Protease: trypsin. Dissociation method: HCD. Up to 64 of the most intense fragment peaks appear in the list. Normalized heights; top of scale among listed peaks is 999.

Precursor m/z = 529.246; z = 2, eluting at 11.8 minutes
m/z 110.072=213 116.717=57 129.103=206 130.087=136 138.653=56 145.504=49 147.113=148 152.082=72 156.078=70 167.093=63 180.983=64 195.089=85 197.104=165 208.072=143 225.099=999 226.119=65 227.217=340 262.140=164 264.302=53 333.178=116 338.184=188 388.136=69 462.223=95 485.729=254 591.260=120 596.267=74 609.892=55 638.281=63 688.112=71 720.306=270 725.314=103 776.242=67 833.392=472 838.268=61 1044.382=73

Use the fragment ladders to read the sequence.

The precursor at m/z 529.246, charge 2+, has a neutral mass of 1056.477 Da.

y ladder (C-terminus first), start = water + proton (19.018):
y1 147.113: +128.095 = K
y2 262.140: +115.027 = D
y3 333.178: +71.038 = A
y4 462.223: +129.045 = E
y5 591.260: +129.037 = E
y6 720.306: +129.046 = E
y7 833.392: +113.086 = L/I
The whole peptide (MH+) lies 224.09 above the last y ion, matching a gap that may be H + S (this step gives no order)

b ions, from the N-terminus, starting at a proton (1.007):
b2 225.099: +224.092 = a gap that may be H + S (this step gives no order)
b3 338.184: +113.085 = L/I
b5 596.267: +258.083 = possibly E + E
b6 725.314: +129.047 = E
Taking water and the last b ion from MH+ leaves 314.16 = a gap that may be K + W (this step gives no order)

That gives <gap 224.092>LEEEADK; these steps do not settle the rest. Each L may be isoleucine.

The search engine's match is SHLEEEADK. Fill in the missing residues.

SH weighs 224.091, for the gap of 224.092.
The whole peptide comes to 1056.472 Da, against 1056.477 measured.

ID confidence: 99%
Identified fragments: 147.11 is y1+ | 262.14 is y2+ | 333.18 is y3+ | 462.22 is y4+ | 591.26 is y5+ | 720.31 is y6+ | 833.39 is y7+ | 485.73 is y8++ | 225.10 is b2+ | 338.18 is b3+ | 596.27 is b5+ | 725.31 is b6+ | 129.10 is y1-H2O+ | 130.09 is y1-NH3+ | 197.10 is a2+ | 388.14 is int EEE | 110.07 is imm(H)